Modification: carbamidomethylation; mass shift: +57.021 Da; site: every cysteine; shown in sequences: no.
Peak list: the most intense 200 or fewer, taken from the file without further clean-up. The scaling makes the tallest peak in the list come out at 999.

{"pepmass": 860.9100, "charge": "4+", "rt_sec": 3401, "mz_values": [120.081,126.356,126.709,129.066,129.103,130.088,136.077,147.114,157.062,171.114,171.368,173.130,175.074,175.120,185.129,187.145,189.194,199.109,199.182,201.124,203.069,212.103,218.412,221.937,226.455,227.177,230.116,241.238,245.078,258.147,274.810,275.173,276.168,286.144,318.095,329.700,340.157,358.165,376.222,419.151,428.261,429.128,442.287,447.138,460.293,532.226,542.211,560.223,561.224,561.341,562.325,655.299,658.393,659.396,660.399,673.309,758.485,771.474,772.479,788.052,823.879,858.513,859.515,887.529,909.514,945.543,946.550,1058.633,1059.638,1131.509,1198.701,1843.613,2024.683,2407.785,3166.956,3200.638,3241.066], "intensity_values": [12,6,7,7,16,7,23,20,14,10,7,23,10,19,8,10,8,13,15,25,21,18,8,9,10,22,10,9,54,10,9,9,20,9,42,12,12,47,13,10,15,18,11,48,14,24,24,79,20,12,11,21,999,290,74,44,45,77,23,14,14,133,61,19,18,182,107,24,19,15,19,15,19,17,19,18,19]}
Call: SDDELLDDFFHDQ[Deamidated]STATSQAGTLSSIPTALTR (doubtful, 35%) / SDDELLDDFFHDQSTATSQ[Deamidated]AGTLSSIPTALTR (doubtful, 35%) / SDDELLDDFFHDQSTATSQAGTLSSIPTALTR isolated at M+1 (doubtful, 20%)
Protein match: E3 ubiquitin-protein ligase HUWE1 (HUWE1, Q7Z6Z7); Taxon: Homo sapiens
Annotation for the first candidate:
* 120.081 = imm. F
* 129.066 = int. AG
* 171.114 = int. PT-28
* 173.130 = int. LS-28
* 175.074 = a2
* 175.120 = y1
* 185.129 = int. AL
* 199.109 = int. PT
* 199.182 = int. LL-28
* 201.124 = int. LS
* 203.069 = b2
* 212.103 = int. AGT-18
* 227.177 = int. LL
* 230.116 = int. AGT
* 245.078 = int. DE
* 276.168 = y2
* 318.095 = b3
* 329.700 = y6(2+)
* 358.165 = int. DEL
* 429.128 = b4-18
* 447.138 = b4
* 460.293 = y4
* 532.226 = a5
* 542.211 = b5-18
* 560.223 = b5
* 561.224 = b5 isotope
* 561.341 = y5
* 655.299 = b6-18
* 658.393 = y6
* 659.396 = y6 isotope
* 660.399 = y6 2nd isotope
* 673.309 = b6
* 771.474 = y7
* 772.479 = y7 isotope
* 858.513 = y8
* 859.515 = y8 isotope
* 945.543 = y9
* 946.550 = y9 isotope
* 1058.633 = y10
* 1059.638 = y10 isotope
* 1198.701 = y12-18

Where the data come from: This sample is of Homo sapiens origin. The digesting enzyme was trypsin. How were the ions fragmented? By HCD.